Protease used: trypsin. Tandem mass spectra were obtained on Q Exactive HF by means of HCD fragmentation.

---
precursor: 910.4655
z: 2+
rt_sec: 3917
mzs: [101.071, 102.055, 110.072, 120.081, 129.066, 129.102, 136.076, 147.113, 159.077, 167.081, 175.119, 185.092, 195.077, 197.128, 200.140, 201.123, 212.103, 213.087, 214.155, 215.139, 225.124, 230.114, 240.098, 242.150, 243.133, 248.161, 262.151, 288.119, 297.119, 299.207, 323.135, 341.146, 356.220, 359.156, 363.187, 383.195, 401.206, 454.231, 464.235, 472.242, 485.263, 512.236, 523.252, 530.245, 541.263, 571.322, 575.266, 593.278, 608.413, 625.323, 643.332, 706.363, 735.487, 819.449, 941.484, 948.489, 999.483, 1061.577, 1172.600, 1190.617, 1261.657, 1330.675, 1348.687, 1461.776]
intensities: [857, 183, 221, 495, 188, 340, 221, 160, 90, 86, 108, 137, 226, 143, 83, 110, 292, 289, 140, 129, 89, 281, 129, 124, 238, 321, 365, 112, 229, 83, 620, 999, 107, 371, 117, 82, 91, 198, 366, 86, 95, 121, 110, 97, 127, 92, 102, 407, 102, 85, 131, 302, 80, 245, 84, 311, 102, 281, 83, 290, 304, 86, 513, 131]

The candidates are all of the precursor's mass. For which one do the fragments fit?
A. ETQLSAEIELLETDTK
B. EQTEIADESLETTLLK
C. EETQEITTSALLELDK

A
The b and y ions that match come to 15 for A, 3 for B and 1 for C.

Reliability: 0.99
Peak labels: Imm-Q (101.07), a1 (102.06), y1-H2O (129.10), y1 (147.11), internal-SA (159.08), internal-LS (201.12), internal-TQ-H2O (212.10), b2-H2O (213.09), internal-QL-CO (214.16), internal-EI-CO (215.14), internal-EI-H2O (225.12), internal-TQ (230.11), internal-QL (242.15), internal-EI (243.13), y2 (248.16), internal-SAE (288.12), b3-H2O (341.15), internal-IEL (356.22), b3 (359.16), y3 (363.19), internal-LSAE (401.21), b4-H2O (454.23), y4 (464.24), b4 (472.24), internal-EIEL (485.26), b5-H2O (541.26), y5-H2O (575.27), y5 (593.28), y6 (706.36), y7 (819.45), y8 (948.49), y9 (1061.58), y10-H2O (1172.60), y10 (1190.62), y11 (1261.66), y12-H2O (1330.68), y12 (1348.69), y13 (1461.78)